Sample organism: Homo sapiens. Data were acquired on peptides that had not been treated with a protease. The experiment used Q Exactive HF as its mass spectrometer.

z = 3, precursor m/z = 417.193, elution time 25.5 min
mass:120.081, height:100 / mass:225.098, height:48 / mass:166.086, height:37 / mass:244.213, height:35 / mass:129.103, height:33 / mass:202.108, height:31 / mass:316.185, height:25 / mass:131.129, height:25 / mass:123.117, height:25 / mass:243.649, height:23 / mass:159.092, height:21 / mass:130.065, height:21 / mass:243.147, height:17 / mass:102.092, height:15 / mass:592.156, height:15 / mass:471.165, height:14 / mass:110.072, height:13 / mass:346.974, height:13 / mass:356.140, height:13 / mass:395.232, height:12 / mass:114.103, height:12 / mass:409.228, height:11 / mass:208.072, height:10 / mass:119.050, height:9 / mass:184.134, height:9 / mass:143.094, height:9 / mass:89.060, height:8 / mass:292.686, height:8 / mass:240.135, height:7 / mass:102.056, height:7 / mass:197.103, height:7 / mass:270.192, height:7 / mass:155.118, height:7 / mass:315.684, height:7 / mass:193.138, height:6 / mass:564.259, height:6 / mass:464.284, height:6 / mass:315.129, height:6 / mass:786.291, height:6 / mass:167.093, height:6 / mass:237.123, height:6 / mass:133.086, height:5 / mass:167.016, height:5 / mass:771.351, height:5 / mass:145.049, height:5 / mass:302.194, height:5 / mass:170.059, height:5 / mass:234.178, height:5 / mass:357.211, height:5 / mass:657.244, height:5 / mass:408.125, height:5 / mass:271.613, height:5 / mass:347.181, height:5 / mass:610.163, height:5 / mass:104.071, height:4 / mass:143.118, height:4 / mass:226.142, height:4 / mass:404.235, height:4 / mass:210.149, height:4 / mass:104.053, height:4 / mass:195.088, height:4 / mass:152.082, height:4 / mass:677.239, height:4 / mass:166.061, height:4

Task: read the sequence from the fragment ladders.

With m/z 417.193 and charge 3+, the precursor has a neutral mass of 1248.557 Da.

Start at 19.018 (water plus a proton) and follow the y series from the C-terminus:
y1 166.086: +147.068 = F
y2 237.123: +71.037 = A
y4 464.284: +227.161 = possibly K + V
Last y ion to whole peptide (MH+): 785.28 = a stretch that the mass alone does not identify

b series, N-terminal residue first, counted from a proton (1.007):
b2 225.098: +224.091 = possibly H + S
b3 356.140: +131.042 = M
b4 471.165: +115.025 = D
b5 657.244: +186.079 = W
b6 786.291: +129.047 = E

So far the sequence reads (224.091 Da)MDWE(227.161 Da)AF, with masses in place of the unread parts.

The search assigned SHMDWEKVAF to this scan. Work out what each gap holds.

SH weighs 224.091, for the gap of 224.091.
KV weighs 227.163, for the gap of 227.161.
The whole peptide comes to 1248.560 Da, against 1248.557 measured.

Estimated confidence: very high, 99%
Peak annotations:
166.086: y1
237.123: y2
464.284: y4
225.098: b2
356.140: b3
471.165: b4
657.244: b5
786.291: b6
197.103: a2
357.211: int(EKV)
102.056: E immonium
104.053: M immonium
110.072: H immonium
120.081: F immonium
159.092: W immonium